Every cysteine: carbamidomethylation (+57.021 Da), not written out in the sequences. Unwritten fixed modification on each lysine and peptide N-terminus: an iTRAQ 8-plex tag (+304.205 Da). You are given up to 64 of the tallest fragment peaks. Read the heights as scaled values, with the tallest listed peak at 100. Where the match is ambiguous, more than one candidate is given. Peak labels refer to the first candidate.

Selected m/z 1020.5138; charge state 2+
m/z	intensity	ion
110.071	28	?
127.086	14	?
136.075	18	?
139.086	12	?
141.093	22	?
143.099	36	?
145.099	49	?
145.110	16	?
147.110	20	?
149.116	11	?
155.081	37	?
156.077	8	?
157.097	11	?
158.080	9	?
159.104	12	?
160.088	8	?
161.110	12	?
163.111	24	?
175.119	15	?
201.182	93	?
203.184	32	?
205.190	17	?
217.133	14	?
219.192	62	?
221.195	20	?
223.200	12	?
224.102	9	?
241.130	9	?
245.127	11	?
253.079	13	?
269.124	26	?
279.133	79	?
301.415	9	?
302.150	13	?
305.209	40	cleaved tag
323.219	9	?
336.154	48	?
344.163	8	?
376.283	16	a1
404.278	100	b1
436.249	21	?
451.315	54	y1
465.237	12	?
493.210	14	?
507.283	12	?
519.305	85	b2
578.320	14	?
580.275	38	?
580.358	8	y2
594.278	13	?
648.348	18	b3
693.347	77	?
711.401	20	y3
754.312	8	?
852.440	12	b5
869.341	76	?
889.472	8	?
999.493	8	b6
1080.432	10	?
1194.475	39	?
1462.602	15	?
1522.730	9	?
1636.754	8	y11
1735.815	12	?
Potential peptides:
  VN[+0.9840]EFGFSQDMEK, probability 0.99
Modified residues: deamidation on N2
Molecular formula: C76[13C]14H138N20[15N]2O29S
Calculated mass: 2039.0131 Da
Explained intensity: 23%
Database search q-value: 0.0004

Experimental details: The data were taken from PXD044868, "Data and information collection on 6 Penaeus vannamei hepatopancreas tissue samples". This sample is of Penaeus vannamei origin. Digested with trypsin. Acquisition was done on Q Exactive HF.